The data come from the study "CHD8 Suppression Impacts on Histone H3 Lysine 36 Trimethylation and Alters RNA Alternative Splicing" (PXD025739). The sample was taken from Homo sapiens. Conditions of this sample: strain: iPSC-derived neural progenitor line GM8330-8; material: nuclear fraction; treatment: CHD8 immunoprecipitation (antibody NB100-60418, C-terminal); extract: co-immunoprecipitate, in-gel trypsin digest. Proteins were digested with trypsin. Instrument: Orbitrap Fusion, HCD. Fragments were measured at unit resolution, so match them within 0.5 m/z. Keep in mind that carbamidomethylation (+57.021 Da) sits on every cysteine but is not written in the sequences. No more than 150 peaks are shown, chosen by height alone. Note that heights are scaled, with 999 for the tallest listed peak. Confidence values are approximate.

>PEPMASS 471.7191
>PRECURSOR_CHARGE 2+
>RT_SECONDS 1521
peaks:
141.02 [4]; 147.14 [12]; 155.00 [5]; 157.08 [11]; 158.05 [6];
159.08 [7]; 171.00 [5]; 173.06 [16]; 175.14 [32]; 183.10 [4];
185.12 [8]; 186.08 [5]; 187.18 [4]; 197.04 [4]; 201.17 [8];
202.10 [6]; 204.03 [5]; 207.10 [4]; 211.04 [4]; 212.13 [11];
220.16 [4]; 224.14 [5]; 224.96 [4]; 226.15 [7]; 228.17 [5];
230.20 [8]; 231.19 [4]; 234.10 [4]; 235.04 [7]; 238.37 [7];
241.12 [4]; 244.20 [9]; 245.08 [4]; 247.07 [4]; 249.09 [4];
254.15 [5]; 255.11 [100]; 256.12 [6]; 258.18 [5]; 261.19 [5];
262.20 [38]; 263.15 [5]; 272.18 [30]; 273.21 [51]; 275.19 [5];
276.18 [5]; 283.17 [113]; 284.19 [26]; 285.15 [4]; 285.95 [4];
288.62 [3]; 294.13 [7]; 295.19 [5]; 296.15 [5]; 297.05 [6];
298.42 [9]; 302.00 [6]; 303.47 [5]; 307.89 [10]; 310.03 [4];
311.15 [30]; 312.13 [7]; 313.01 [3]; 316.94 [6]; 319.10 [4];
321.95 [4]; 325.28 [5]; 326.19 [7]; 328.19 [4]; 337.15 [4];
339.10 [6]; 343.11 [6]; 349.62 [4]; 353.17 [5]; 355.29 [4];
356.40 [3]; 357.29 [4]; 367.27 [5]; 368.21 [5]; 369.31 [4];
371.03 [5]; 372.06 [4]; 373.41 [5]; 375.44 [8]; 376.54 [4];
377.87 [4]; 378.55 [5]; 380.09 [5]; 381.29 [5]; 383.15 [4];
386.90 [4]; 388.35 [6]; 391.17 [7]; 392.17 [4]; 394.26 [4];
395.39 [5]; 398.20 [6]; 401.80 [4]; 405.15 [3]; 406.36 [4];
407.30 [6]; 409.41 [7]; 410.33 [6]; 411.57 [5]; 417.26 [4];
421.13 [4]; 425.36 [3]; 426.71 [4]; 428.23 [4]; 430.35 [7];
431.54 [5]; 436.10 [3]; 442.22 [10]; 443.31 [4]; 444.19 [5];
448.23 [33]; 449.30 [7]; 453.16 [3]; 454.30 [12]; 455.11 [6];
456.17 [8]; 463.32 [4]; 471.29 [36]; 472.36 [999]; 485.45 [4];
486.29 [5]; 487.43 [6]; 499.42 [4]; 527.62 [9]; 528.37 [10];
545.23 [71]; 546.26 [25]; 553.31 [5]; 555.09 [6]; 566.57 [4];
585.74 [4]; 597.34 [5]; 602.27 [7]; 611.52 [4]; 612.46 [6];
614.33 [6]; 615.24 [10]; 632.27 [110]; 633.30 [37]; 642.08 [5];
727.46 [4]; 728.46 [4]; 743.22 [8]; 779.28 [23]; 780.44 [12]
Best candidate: YFSPGESR (high)
Mods: none
Molecular formula: C42H59N11O14
Cleavages seen: 7 of 7
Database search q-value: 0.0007
Species: Homo sapiens
Measured neutral mass: 941.424 Da
Order taken from the database: none
Ions assigned: 157.08 [y1-H2O], 175.14 [y1], 262.20 [y2], 273.21 [y5++], 283.17 [a2], 307.89 [y6-H2O++], 311.15 [b2], 391.17 [y3], 398.20 [b3], 448.23 [y4], 449.30 [y4 iso1], 545.23 [y5], 546.26 [y5 iso1], 615.24 [y6-NH3], 632.27 [y6], 633.30 [y6 iso1], 779.28 [y7], 780.44 [y7 iso1]